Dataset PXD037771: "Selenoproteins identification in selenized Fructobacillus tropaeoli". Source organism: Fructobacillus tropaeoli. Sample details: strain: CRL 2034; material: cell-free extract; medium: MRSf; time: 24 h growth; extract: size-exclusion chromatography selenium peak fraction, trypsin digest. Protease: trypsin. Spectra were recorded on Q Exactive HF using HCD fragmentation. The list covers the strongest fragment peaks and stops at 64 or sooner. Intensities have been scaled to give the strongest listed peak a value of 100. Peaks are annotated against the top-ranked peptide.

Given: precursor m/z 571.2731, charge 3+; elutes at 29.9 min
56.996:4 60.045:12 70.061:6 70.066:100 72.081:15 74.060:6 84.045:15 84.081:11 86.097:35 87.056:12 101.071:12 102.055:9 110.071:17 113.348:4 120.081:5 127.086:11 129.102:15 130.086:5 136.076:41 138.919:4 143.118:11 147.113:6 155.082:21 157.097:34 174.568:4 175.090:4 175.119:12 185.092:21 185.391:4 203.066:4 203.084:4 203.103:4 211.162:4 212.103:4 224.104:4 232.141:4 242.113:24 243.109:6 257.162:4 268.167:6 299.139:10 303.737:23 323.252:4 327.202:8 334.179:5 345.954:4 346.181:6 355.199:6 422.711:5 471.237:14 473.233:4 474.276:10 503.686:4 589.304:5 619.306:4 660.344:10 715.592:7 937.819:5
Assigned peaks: 175.12 is y1, 232.14 is y2, 346.18 is y3, 474.28 is y4, 589.30 is y5, 660.34 is y6, 185.09 is b2, 242.11 is b3, 355.20 is b4, 224.10 is b3-H2O, 60.05 is a1, 157.10 is a2, 327.20 is a4, 127.09 is internal-PG-CO, 155.08 is internal-PG, 243.11 is internal-NQ, 268.17 is internal-PGI, 334.18 is internal-GIY, 70.07 is imm. P, 84.05 is imm. E-H2O, 84.08 is imm. K-NH3, 86.10 is imm. L/I, 87.06 is imm. N, 101.07 is imm. Q, 102.06 is imm. E, 136.08 is imm. Y
Putative peptide: SPGIYYNQEADKNGR (prob. 99%)
Mods: none
Formula: C73H110N22O26
Theoretical neutral mass: 1710.7962 Da
Matched intensity: 67%
Cleavages seen: 9 of 14
Organism: Fructobacillus tropaeoli
Precursor neutral mass: 1710.797 Da
Order not fixed by the main ion series: S1-P2, Y5-E9